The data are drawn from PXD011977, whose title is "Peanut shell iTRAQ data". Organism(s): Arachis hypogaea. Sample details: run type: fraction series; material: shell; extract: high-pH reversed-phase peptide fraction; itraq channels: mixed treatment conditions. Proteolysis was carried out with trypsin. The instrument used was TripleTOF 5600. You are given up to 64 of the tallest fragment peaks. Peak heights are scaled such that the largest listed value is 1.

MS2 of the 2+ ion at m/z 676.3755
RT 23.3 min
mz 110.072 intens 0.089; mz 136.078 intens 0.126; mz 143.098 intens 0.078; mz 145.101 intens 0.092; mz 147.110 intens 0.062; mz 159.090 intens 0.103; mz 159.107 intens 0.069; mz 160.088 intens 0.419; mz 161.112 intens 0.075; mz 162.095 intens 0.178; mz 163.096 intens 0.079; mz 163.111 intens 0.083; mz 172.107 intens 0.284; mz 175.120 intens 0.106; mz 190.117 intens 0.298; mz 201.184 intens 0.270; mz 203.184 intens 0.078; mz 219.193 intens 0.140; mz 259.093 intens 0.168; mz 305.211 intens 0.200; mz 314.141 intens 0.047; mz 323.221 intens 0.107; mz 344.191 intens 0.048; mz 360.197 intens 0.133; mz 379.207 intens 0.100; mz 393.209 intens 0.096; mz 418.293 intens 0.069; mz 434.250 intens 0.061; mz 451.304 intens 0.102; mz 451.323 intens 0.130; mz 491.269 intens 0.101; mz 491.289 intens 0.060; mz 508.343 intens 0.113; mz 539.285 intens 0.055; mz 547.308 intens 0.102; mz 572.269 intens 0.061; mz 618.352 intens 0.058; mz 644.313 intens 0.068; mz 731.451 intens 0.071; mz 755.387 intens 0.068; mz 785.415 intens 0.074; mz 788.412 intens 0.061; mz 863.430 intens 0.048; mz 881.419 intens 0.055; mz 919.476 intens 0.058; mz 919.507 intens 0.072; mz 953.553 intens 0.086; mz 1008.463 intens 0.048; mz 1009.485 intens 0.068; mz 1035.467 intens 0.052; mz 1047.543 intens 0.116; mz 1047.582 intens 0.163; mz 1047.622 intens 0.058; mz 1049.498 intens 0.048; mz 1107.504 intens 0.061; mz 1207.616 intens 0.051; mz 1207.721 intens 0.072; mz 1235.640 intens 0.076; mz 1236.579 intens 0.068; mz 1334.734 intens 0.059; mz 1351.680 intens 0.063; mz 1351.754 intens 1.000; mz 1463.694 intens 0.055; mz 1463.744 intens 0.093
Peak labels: y1 175.12 | tag ion 305.21 | y3 379.21 | b2 547.31 | b3 618.35 | y8 919.51
ID: [iTRAQ8plex]-QNALLEFGR 90%
Modified residues: an iTRAQ 8-plex tag on the N-terminus
Elemental formula: C53[13C]7H98N17[15N]O17
Theoretical neutral mass: 1350.7563 Da
Precursor mass error: -14.6 ppm
Backbone bonds with an ion: 5 of 8
Observed mass: 1350.736 Da